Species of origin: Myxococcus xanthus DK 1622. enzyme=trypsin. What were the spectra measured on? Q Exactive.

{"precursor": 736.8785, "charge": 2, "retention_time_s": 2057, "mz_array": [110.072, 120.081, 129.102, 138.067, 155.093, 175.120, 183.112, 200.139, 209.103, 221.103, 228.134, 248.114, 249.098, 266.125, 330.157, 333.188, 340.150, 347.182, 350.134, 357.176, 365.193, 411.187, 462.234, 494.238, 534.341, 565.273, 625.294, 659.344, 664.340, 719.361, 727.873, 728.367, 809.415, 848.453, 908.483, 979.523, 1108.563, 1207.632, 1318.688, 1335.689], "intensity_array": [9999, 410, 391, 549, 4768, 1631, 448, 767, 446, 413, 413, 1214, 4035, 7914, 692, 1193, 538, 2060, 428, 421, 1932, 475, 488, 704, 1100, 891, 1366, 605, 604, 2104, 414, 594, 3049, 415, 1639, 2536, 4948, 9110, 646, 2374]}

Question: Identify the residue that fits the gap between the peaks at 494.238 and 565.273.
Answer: Observed difference: 71.035. Matching residue: alanine (A). Residue mass: 71.037.

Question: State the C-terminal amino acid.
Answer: Arginine (R)

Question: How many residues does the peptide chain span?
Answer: 13 amino acid residues.

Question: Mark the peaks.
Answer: 175.120: y1 +R | 333.188: y3 +TG | 462.234: y4 +E | 625.294: y5 +Y | 809.415: y7 +AI | 908.483: y8 +V | 979.523: y9 +A | 1108.563: y10 +E | 1207.632: y11 +V | 1335.689: y12 +Q | 266.125: b2 +HQ | 365.193: b3 +V | 494.238: b4 +E | 565.273: b5 +A | 664.340: b6 +V | 659.344: y12-H2O^2 | 248.114: b2-H2O | 249.098: b2-NH3 | 347.182: b3-H2O | 727.873: p-H2O^2 | 728.367: p-NH3^2 | 200.139: int. QV-CO | 228.134: int. QV | 357.176: int. QVE | 110.072: imm H

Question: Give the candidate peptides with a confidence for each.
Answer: HQVEAVAIYETGR (very high, 99%)

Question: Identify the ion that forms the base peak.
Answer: m/z 110.072 represents imm H, namely the immonium ion of histidine.